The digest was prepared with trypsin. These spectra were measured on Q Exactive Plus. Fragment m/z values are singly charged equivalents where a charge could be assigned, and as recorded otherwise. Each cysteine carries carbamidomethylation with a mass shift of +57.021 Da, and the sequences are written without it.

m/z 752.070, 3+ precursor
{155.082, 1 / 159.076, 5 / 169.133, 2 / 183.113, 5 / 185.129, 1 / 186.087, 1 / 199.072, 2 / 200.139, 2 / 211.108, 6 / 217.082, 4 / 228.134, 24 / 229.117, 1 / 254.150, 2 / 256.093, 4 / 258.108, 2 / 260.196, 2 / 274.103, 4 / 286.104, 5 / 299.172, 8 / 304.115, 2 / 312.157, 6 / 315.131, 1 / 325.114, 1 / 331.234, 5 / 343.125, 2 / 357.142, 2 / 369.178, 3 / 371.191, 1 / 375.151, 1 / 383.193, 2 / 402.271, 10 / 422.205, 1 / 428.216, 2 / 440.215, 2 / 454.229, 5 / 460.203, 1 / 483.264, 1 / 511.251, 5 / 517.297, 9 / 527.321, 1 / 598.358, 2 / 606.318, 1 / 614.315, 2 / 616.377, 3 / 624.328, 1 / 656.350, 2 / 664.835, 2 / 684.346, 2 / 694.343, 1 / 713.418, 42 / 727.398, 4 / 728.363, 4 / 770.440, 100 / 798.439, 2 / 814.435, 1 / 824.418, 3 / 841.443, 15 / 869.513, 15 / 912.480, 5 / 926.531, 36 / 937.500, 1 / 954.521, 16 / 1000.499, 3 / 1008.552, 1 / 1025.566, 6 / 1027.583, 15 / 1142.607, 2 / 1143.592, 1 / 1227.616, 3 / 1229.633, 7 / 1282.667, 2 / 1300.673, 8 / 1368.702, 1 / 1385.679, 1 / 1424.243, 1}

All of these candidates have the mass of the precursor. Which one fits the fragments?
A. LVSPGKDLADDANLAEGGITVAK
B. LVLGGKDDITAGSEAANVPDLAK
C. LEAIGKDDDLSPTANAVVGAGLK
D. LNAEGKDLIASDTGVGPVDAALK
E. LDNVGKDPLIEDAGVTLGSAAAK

Choose D, LNAEGKDLIASDTGVGPVDAALK. Matching the b and y ions to the spectrum gives 0 for A, 2 for B, 2 for C, 24 for D and 2 for E.

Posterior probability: 99%
Assignments:
155.082: int GP
159.076: int AS
185.129: int IA
186.087: int NA
199.072: int DT-H2O
200.139: a2
211.108: b2-NH3
217.082: int DT
228.134: b2
229.117: int DL
254.150: int VGP
256.093: int ASD-H2O
258.108: int AEG
260.196: y2
274.103: int ASD
286.104: int SDT-H2O
299.172: b3
304.115: int SDT
312.157: int PVD
315.131: int NAE
331.234: y3
369.178: int GPVD
371.191: int DAAL
375.151: int ASDT
383.193: int PVDA
402.271: y4
428.216: b4
454.229: int PVDAA
517.297: y5
598.358: y6-H2O
606.318: y13-H2O++
614.315: b12++
616.377: y6
664.835: b13++
684.346: b14-H2O++
713.418: y7
728.363: b7
770.440: y8
824.418: b8-NH3
841.443: b8
869.513: y9
926.531: y10
937.500: b9-NH3
954.521: b9
1008.552: b10-NH3
1025.566: b10
1027.583: y11
1142.607: y12
1227.616: b12
1229.633: y13
1282.667: y14-H2O
1300.673: y14
1385.679: b14